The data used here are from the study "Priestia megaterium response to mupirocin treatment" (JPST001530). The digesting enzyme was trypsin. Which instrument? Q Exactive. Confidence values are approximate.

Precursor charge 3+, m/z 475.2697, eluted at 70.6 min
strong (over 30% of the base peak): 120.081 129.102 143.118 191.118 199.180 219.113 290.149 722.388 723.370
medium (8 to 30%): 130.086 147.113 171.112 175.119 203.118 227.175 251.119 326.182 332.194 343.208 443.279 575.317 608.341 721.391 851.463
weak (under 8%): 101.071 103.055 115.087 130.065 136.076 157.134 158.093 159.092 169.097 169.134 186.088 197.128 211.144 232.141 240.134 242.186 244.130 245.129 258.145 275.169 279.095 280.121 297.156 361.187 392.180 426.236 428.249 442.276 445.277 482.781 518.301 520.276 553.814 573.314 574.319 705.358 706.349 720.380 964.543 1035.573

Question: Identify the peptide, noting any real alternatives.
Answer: VAFAALKDYLGQK, almost certain, 99%

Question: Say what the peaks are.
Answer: 101.071 = Q immonium, 120.081 = F immonium, 129.102 = y1-H2O, 130.086 = y1-NH3, 136.076 = Y immonium, 143.118 = a2, 147.113 = y1, 158.093 = internal GQ-CO, 171.112 = b2, 186.088 = internal GQ, 191.118 = internal AF-CO, 219.113 = internal AF, 242.186 = internal LK, 244.130 = internal KD, 258.145 = y2-NH3, 275.169 = y2, 290.149 = internal AFA, 332.194 = y3, 361.187 = internal AFAA, 392.180 = internal DYL, 426.236 = y7^2, 428.249 = y4-NH3, 445.277 = y4, 482.781 = y8^2, 518.301 = y9^2, 520.276 = internal LKDY, 553.814 = y10^2, 575.317 = b11^2, 608.341 = y5, 705.358 = y6-H2O, 706.349 = y6-NH3, 723.370 = y6, 851.463 = y7, 964.543 = y8, 1035.573 = y9

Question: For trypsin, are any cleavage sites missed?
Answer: 1 skipped, after K7.

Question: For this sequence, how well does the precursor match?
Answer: Error +0.1 ppm vs. calculated m/z 475.2696.

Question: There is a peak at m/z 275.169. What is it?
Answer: m/z 275.169 is identified as y2, representing the last 2 residues (QK), charge 1+.